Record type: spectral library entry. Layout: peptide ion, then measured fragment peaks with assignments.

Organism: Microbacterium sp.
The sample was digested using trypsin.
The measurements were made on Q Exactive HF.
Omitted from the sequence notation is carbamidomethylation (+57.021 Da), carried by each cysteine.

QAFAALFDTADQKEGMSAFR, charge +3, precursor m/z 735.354
154.098	502	?
155.082	760	int TA-H2O
155.096	48	?
157.134	211	int AL-CO
158.092	44	y1-NH3
172.108	656	a2
173.092	101	int TA
175.119	445	y1
182.093	571	b2-H2O
183.076	201	b2-NH3
183.093	48	?
185.128	200	int AL
189.088	34	int DT-CO
191.118	192	int AF-CO
199.071	39	int DT-H2O
200.103	551	b2
211.143	56	?
217.081	57	int DT
219.114	367	int AF
220.114	33	?
233.164	155	int LF-CO
239.150	92	?
240.134	184	?
244.092	55	int DQ
245.128	30	?
256.165	125	int AAL
261.160	34	int LF
263.102	167	int FD
270.108	42	int DTA-H2O
284.141	35	?
288.120	119	int DTA
288.202	37	?
290.150	525	int AFA
302.151	248	?
305.159	97	y2-NH3
322.186	129	y2
329.163	172	b3-H2O
330.145	999	b3-NH3
332.197	28	int ALF
346.139	55	int FDT-H2O
347.173	384	b3
355.161	31	?
361.188	38	int AFAA
364.149	134	int FDT
368.197	28	?
373.187	250	?
375.240	39	?
376.188	110	int LFD
393.224	46	y3
400.198	224	b4-H2O
401.182	887	b4-NH3
403.145	88	int DTAD
403.233	52	int FAAL
418.210	32	b4
471.235	237	b5-H2O
472.220	480	b5-NH3
480.256	255	y4
550.216	34	?
584.321	184	b6-H2O
584.771	30	y10^2
601.297	32	?
611.299	92	y5
657.408	49	?
668.320	788	y6
670.311	44	?
728.331	42	y13^2
731.389	42	b7-H2O
770.490	56	?
771.499	80	?
779.345	34	y7-H2O
797.207	46	?
797.361	862	y7
801.866	54	y14^2
802.363	143	?
846.419	137	b8-H2O
894.431	116	?
925.456	375	y8
929.450	40	y17^2
947.454	40	b9-H2O
1018.501	32	b10-H2O
1036.493	185	?
1053.517	384	y9
1133.517	147	b11-H2O
1150.545	32	?
1151.515	40	?
1168.543	384	y10
1239.578	183	y11
1240.586	233	y11+i
1261.593	38	b12-H2O
1340.635	220	y12
1455.676	278	?
1456.661	215	?
1602.725	177	y14
1603.732	192	y14+i
1604.711	39	?
Confidence: 99%

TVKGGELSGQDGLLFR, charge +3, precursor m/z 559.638
120.081	306	immonium F
129.066	159	?
129.102	621	?
130.087	42	?
136.076	75	?
141.066	65	?
143.118	70	int GL-CO
145.061	249	int SG
147.113	51	?
158.093	51	y1-NH3
159.092	187	?
162.087	47	?
169.061	48	int GE-H2O
171.113	65	int GL
173.129	904	a2
175.119	524	y1
181.061	52	?
183.113	53	b2-H2O
185.127	69	?
185.165	194	?
186.088	224	int GQ
187.071	49	int GE
197.130	50	?
199.107	168	?
201.123	283	b2
213.160	67	?
215.139	246	?
217.082	204	?
227.065	53	?
244.093	55	int QD
245.076	180	?
273.117	61	int SGQ
284.088	69	?
288.200	49	?
301.116	64	int GQD
305.160	148	y2-NH3
322.187	447	y2
357.179	78	int GGEL
372.187	139	int KGGE
435.271	577	y3
444.200	53	?
485.272	305	?
548.354	170	y4
554.293	85	b6-H2O
572.307	476	b6
574.319	147	?
605.379	869	y5
629.327	61	?
685.386	142	b7
720.405	999	y6
757.381	63	?
772.429	75	b8
773.358	47	?
774.435	50	?
831.440	58	y7-NH3
848.456	57	y7
861.451	50	?
872.402	49	?
888.462	84	y8-NH3
905.493	316	y8
992.525	92	y9
1119.527	55	?
Confidence: 99%

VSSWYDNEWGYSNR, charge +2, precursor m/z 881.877
129.103	48	?
130.065	163	?
132.081	173	?
136.075	199	immonium Y
159.092	902	immonium W
159.112	61	a2
169.097	87	b2-H2O
175.119	204	y1
187.087	161	?
187.107	157	b2
214.037	60	?
228.114	150	?
246.125	262	int SW-CO
256.128	240	b3-H2O
274.116	309	int SW
289.163	66	y2
316.129	46	int EW
322.155	150	?
343.141	74	int SSW-H2O
361.149	69	int SSW
376.194	364	y3
414.215	62	?
432.224	88	?
442.206	69	b4-H2O
539.257	171	y4
596.279	566	y5
782.360	613	y6
911.397	191	y7
1025.444	349	y8
1140.465	791	y9
1286.525	75	?
1303.530	999	y10
1489.606	66	y11
1576.646	161	y12
1811.353	50	?
Confidence: 99%

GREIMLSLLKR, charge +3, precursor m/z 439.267
102.055	25	immonium E
104.053	727	immonium M
104.121	24	?
104.241	26	?
112.087	29	immonium R-NH3
121.448	25	?
129.102	200	?
158.092	31	y1-NH3
173.128	263	int LS-CO
175.119	786	y1
197.128	33	?
201.122	105	int LS
213.592	43	?
214.130	37	b2
215.139	90	?
242.187	40	int LK
286.187	89	y2-NH3
303.214	326	y2
343.172	175	b3
416.298	759	y3
428.260	191	a4
456.257	703	b4
529.382	431	y4
559.301	199	a5
587.297	913	b5
598.404	44	y5-H2O
599.389	42	y5-NH3
616.414	999	y5
672.383	111	a6
700.377	202	b6
729.501	252	y6
769.403	167	b7-H2O
787.416	211	b7
900.490	34	b8
Confidence: 99%